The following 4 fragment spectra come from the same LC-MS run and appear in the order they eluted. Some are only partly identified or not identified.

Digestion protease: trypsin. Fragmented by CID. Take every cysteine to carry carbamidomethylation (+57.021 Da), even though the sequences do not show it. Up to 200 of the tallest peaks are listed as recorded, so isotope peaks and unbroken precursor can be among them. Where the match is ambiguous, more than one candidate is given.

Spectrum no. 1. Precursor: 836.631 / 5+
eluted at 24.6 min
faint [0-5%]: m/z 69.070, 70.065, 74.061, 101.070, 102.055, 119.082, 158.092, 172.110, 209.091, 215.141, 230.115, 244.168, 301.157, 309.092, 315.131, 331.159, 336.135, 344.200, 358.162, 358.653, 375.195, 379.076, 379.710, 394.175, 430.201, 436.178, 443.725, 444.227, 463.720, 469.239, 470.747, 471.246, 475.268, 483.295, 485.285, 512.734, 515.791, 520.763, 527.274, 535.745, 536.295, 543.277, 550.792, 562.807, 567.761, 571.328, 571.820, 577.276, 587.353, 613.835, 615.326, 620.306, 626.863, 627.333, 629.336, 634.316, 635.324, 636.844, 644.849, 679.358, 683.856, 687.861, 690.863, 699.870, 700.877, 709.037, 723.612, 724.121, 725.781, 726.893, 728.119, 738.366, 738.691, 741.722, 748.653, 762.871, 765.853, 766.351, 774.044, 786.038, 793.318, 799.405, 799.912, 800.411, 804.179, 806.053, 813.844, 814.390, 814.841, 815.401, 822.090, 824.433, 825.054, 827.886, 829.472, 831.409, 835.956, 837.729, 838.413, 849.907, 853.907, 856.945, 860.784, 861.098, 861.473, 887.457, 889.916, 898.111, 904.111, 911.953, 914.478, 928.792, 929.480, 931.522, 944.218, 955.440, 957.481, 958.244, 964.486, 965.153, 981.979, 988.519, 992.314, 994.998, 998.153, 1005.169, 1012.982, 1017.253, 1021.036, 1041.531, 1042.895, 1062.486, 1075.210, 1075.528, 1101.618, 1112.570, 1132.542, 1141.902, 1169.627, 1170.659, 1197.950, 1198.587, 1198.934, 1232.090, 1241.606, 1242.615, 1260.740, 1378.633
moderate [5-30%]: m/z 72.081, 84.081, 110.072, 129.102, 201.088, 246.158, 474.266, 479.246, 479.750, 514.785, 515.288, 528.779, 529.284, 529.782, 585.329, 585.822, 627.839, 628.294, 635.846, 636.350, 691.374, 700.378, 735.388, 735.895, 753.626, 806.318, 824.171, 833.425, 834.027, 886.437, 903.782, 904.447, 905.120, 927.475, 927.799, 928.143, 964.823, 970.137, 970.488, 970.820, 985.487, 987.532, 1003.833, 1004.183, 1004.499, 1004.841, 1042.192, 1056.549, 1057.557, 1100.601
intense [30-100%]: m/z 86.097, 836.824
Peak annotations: 246.158 y_2, 375.195 y_3, 474.266 y_4, 587.353 y_5, 987.532 y_10, 1100.601 y_11, 615.326 y_12++, 683.856 y_13++, 741.722 y_20+++, 860.784 y_23+++, 903.782 y_24+++, 927.475 y_25+++, 970.137 y_26+++, 1003.833 y_27+++, 1041.531 y_28+++, 886.437 b_7, 443.725 b_7++, 957.481 b_8, 479.246 b_8++, 1056.549 b_9, 528.779 b_9++, 1169.627 b_10, 585.329 b_10++, 635.846 b_11++, 699.870 b_12++, 735.388 b_13++, 774.044 b_20+++, 158.092 y_1-NH3, 970.488 y_10-NH3, 985.487 y_18-NH3++, 1232.090 y_22-H2O++, 627.333 b_11-NH3++, 690.863 b_12-H2O++, 691.374 b_12-NH3++, 726.893 b_13-NH3++, 929.480 a_8, 201.088 int. EA, 215.141 int. IT, 230.115 int. TQ, 315.131 int. NEA, 358.162 int. EVE, 70.065 immonium P, 72.081 immonium V, 74.061 immonium T, 84.081 immonium K-NH3, 86.097 immonium L/I, 101.070 immonium Q, 102.055 immonium E, 110.072 immonium H, 444.227 b_7++ 13C, 475.268 y_4 13C, 479.750 b_8++ 13C, 529.284 b_9++ 13C, 529.782 b_9++ 13C2, 627.839 b_11-NH3++ 13C, 636.350 b_11++ 13C, 735.895 b_13++ 13C, 904.111 y_24+++ 13C, 904.447 y_24+++ 13C2, 1057.557 b_9 13C
Hits:
1. IKYTHNEAVITQAEVEEVHQFTPFHEITGGNAIVEAR picked at isotope +1 - 80%
2. IKYTHNEAVITQAEVEEVHQ(+0.98)FTPFHEITGGNAIVEAR - 10%
Deamidation and a 13C precursor both add about 1 Da.

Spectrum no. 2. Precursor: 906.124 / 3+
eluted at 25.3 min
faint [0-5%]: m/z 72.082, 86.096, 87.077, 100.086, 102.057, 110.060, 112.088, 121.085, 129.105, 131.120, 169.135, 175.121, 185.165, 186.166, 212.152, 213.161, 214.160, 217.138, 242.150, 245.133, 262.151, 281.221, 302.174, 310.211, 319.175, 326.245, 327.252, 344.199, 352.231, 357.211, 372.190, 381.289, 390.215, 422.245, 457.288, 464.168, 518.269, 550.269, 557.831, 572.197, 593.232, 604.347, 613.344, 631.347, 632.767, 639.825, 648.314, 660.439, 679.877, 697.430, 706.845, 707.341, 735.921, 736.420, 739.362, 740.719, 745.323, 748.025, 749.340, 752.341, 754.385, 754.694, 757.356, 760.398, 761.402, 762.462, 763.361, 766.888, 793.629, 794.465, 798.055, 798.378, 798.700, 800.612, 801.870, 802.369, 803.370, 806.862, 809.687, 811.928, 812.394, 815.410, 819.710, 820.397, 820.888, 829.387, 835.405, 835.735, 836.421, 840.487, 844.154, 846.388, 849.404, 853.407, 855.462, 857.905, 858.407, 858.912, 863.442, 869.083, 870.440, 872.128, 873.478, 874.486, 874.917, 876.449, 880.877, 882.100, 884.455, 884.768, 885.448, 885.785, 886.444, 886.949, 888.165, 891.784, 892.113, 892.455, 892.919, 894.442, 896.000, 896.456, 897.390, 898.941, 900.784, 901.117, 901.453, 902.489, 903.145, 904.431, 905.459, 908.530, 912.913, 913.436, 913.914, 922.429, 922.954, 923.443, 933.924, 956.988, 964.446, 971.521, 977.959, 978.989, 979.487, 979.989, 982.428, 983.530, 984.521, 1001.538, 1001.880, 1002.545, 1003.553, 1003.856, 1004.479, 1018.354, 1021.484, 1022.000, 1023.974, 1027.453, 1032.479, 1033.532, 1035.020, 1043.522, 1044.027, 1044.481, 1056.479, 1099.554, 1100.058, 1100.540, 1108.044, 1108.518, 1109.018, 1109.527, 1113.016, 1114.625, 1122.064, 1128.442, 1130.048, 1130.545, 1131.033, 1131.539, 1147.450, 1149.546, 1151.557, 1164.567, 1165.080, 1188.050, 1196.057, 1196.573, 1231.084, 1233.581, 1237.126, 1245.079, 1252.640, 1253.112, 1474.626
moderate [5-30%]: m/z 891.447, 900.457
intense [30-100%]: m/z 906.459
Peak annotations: 175.121 y_1, 262.151 y_2, 319.175 y_3, 390.215 y_4, 518.269 y_5, 631.347 y_6, 760.398 y_7, 873.478 y_8, 1001.538 y_9, 1114.625 y_10, 735.921 y_13++, 812.394 y_14++, 1032.479 y_18++, 1130.545 y_20++, 1196.057 y_21++, 213.161 b_2, 326.245 b_3, 457.288 b_4, 801.870 b_14++, 858.407 b_15++, 978.989 b_17++, 1043.522 b_18++, 613.344 y_6-H2O, 372.190 y_7-NH3++, 855.462 y_8-H2O, 983.530 y_9-H2O, 984.521 y_9-NH3, 1023.974 y_18-NH3++, 849.404 b_15-H2O++, 913.436 b_16-H2O++, 1035.020 b_18-NH3++, 185.165 a_2, 900.457 prec-NH3+++, 217.138 int. LM-CO, 242.150 int. IQ, 245.133 int. LM, 344.199 int. VLM, 357.211 int. IDK, 72.082 immonium V, 86.096 immonium L/I, 112.088 immonium R-NH3, 186.166 a_2 13C, 327.252 b_3 13C, 736.420 y_13++ 13C, 761.402 y_7 13C, 858.912 b_15++ 13C, 874.486 y_8 13C, 900.784 prec-NH3+++ 13C, 901.117 prec-NH3+++ 13C2, 901.453 prec-NH3+++ 13C3, 979.487 b_17++ 13C, 979.989 b_17++ 13C2, 1002.545 y_9 13C, 1003.553 y_9 13C2, 1044.027 b_18++ 13C
Hits:
1. IVLMPVH(+15.99)TDADIDKIQLEIQAGSR + a calcium ion in place of two protons (+37.947 Da) (site open) - 50%
2. IVLMP(+15.99)VHTDADIDKIQLEIQAGSR + a calcium ion in place of two protons (+37.947 Da) (site open) - 30%
3. IVLM(+15.99)PVHTDADIDKIQLEIQAGSR + a calcium ion in place of two protons (+37.947 Da) (site open) - 10%
The fragments leave the site open.

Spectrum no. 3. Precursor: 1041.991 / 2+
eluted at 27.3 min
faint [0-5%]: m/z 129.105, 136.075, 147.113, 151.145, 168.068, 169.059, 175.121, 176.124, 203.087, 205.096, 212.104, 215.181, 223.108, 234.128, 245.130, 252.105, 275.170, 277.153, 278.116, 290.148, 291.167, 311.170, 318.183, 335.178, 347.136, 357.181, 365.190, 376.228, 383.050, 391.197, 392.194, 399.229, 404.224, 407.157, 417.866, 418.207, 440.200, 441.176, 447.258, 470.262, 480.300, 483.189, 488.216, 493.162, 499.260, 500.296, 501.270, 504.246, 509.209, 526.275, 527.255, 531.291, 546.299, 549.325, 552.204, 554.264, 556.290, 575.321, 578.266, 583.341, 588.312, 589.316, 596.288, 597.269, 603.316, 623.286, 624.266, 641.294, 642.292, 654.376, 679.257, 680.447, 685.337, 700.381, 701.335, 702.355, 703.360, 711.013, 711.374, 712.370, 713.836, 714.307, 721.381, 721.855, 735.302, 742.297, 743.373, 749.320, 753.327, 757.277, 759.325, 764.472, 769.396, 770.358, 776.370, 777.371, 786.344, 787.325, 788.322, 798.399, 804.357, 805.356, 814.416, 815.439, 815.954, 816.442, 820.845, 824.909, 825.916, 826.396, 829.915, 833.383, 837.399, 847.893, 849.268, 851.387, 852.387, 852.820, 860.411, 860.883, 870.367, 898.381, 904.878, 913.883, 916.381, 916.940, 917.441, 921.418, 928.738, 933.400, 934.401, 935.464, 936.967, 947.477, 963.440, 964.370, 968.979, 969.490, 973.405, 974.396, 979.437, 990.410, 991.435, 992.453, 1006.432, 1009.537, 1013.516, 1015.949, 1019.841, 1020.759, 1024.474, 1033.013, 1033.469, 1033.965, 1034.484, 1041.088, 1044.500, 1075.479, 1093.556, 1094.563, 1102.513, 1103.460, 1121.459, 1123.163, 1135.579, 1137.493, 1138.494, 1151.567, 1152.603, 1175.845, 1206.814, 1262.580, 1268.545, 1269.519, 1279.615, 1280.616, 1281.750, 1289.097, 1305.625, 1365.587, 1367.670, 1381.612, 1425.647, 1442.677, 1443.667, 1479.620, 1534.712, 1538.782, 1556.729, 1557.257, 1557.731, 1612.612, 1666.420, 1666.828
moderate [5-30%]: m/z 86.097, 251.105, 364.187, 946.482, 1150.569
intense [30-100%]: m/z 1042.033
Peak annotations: 175.121 y_1, 290.148 y_2, 418.207 y_3, 531.291 y_4, 588.312 y_5, 702.355 y_6, 815.439 y_7, 946.482 y_8, 1093.556 y_9, 1150.569 y_10, 1279.615 y_11, 1442.677 y_12, 1556.729 y_13, 916.940 y_15++, 251.105 b_2, 364.187 b_3, 527.255 b_4, 641.294 b_5, 804.357 b_6, 933.400 b_7, 990.410 b_8, 1137.493 b_9, 1268.545 b_10, 1381.612 b_11, 685.337 y_6-NH3, 1262.580 y_11-NH3, 1425.647 y_12-NH3, 770.358 y_13-NH3++, 851.387 y_14-H2O++, 623.286 b_5-H2O, 624.266 b_5-NH3, 786.344 b_6-H2O, 787.325 b_6-NH3, 916.381 b_7-NH3, 973.405 b_8-NH3, 223.108 a_2, 499.260 a_4, 1033.469 prec-NH3++, 205.096 int. GF, 277.153 int. YL, 278.116 int. YN, 391.197 int. LYN, 407.157 int. NYE, 441.176 int. YNY, 554.264 int. YLYN, 86.097 immonium L/I, 136.075 immonium Y, 365.190 b_3 13C, 589.316 y_5 13C, 642.292 b_5 13C, 703.360 y_6 13C, 788.322 b_6-NH3 13C, 805.356 b_6 13C, 816.442 y_7 13C, 917.441 y_15++ 13C, 934.401 b_7 13C, 1033.965 prec-NH3++ 13C, 1094.563 y_9 13C, 1138.494 b_9 13C, 1151.567 y_10 13C, 1280.616 y_11 13C, 1557.731 y_13 13C
Hits:
1. SYLYNYEGFMLNGLQDR - 75%
2. anything else - 25%

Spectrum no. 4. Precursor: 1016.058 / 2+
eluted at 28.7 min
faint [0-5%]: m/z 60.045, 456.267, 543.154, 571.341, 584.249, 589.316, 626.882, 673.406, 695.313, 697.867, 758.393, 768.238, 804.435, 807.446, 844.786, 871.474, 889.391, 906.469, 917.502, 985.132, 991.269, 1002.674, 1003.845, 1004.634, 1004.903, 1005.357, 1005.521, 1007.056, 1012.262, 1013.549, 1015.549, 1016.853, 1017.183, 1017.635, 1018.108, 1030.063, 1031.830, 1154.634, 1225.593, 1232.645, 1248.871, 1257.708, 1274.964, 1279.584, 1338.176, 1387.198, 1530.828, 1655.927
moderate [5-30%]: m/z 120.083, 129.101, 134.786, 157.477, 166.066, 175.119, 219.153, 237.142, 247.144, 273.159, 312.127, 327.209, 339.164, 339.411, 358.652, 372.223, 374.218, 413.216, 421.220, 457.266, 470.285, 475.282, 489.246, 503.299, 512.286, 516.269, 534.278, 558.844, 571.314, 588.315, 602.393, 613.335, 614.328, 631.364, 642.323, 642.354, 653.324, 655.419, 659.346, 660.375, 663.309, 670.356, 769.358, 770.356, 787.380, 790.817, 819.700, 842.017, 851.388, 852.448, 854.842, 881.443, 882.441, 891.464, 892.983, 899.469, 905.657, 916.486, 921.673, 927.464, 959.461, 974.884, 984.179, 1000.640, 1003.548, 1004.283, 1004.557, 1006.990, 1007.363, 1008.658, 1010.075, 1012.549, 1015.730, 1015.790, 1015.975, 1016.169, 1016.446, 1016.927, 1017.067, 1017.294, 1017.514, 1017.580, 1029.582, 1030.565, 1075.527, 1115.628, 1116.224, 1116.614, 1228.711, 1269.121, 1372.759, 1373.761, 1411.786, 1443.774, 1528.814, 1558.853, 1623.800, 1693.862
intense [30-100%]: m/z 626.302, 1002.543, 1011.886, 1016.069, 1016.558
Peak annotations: 175.119 y_1, 503.299 y_4, 673.406 y_6, 804.435 y_7, 1002.543 y_9, 1115.628 y_10, 1228.711 y_11, 1372.759 y_13, 1443.774 y_14, 892.983 y_17++, 247.144 b_2, 588.315 b_5, 659.346 b_6, 916.486 b_9, 1029.582 b_10, 1528.814 b_15, 456.267 b_4-H2O, 642.323 b_6-NH3, 899.469 b_9-NH3, 1012.549 b_10-NH3, 219.153 a_2, 1007.056 prec-H2O++, 413.216 int. LNNA, 60.045 immonium S, 120.083 immonium F, 589.316 b_5 13C, 1003.548 y_9 13C, 1004.557 y_9 13C2, 1013.549 b_10-NH3 13C, 1373.761 y_13 13C
Hits:
1. FVLNNAGSLIPTMAVSQLR - 99%